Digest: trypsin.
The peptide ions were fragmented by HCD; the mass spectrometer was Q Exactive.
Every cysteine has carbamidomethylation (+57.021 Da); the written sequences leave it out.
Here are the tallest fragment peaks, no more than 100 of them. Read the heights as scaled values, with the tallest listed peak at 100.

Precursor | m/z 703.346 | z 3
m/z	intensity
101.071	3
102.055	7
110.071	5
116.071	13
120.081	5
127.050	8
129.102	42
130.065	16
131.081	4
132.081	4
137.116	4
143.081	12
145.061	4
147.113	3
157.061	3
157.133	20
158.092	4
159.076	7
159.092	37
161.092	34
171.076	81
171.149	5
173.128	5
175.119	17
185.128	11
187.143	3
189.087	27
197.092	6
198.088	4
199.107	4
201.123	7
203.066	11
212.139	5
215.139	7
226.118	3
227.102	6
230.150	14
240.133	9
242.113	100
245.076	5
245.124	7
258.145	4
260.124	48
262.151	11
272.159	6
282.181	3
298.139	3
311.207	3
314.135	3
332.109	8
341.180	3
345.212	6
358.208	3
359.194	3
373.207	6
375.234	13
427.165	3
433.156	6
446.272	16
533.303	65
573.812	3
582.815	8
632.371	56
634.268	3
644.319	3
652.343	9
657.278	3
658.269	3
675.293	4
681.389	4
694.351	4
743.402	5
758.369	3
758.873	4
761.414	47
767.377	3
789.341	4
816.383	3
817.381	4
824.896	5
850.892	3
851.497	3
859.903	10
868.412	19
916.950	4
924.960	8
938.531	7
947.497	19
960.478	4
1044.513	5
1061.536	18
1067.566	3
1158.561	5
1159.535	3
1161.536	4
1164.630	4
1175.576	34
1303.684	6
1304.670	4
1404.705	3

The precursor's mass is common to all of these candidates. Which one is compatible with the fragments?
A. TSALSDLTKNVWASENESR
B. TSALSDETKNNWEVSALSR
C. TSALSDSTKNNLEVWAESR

Pick B, TSALSDETKNNWEVSALSR. Matches (b and y ions) = 11 for A, 21 for B and 10 for C.

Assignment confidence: high
Annotated peaks: y1+ (175.12) | y2+ (262.15) | y3+ (375.23) | y4+ (446.27) | y5+ (533.30) | y6+ (632.37) | y7+ (761.41) | y8+ (947.50) | y9+ (1061.54) | y10+ (1175.58) | y11+ (1303.68) | y11++ (652.34) | y13++ (767.38) | y14++ (824.90) | y15++ (868.41) | y16++ (924.96) | y17++ (960.48) | b2+ (189.09) | b3+ (260.12) | b4+ (373.21) | b11+ (1161.54) | y1-NH3+ (158.09) | y2-NH3+ (245.12) | y3-NH3+ (358.21) | y7-H2O+ (743.40) | y9-NH3+ (1044.51) | y10-NH3+ (1158.56) | y12-NH3++ (694.35) | y13-NH3++ (758.87) | y14-NH3++ (816.38) | y15-NH3++ (859.90) | b2-H2O+ (171.08) | b3-H2O+ (242.11) | a2+ (161.09) | a4+ (345.21) | int. SA-CO (131.08) | int. AL-CO (157.13) | int. SA (159.08) | int. LS-CO (173.13) | int. AL (185.13) | int. LS (201.12) | int. SD (203.07) | int. TK-H2O (212.14) | int. TK (230.15) | int. VSA-H2O (240.13) | int. DE (245.08) | int. VSA (258.15) | int. SAL (272.16) | int. SDE (332.11) | int. ETK-H2O (341.18) | int. ETK (359.19) | int. SDET (433.16) | imm E (102.06) | imm W (159.09)